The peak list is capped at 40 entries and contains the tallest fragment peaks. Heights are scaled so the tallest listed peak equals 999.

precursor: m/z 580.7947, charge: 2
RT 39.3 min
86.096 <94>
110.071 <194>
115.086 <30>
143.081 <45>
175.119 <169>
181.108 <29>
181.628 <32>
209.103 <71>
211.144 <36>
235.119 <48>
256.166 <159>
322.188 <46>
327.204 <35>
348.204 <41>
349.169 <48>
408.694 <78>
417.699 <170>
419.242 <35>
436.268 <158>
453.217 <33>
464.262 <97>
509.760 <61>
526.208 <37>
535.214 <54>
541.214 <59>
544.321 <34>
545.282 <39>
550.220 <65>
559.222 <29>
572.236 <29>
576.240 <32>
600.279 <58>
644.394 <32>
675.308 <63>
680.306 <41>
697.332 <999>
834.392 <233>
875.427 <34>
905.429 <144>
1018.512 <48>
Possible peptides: {"AALAHPYFDR": 0.99}
Modified residues: none; Calculated mass: 1159.5774 Da; Intensity explained: 85%; Bonds covered: 7 of 9
Assigned peaks:
697.33: y5
834.39: y6
110.07: H immonium
417.70: y6++
175.12: y1
256.17: b3
436.27: a5
905.43: y7
464.26: b5
86.10: L/I immonium
408.69: y6-H2O++
209.10: int. AH
509.76: y8++
600.28: y4
1018.51: y8
235.12: int. HP
349.17: y5++
322.19: int. LAH
143.08: b2
680.31: y5-NH3
545.28: y9++
327.20: b4
419.24: int. LAHP
453.22: y7++
115.09: a2
181.11: int. AH-CO

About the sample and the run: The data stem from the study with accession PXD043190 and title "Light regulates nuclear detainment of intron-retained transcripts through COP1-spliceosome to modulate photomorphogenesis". The material is from Arabidopsis thaliana. Sample conditions: genotype: DCS3 overexpression (HA tag); treatment: immunoprecipitation bait DCS3 (HA tag). Proteolysis was carried out with trypsin. Precursors were fragmented using HCD; instrument: Orbitrap Fusion.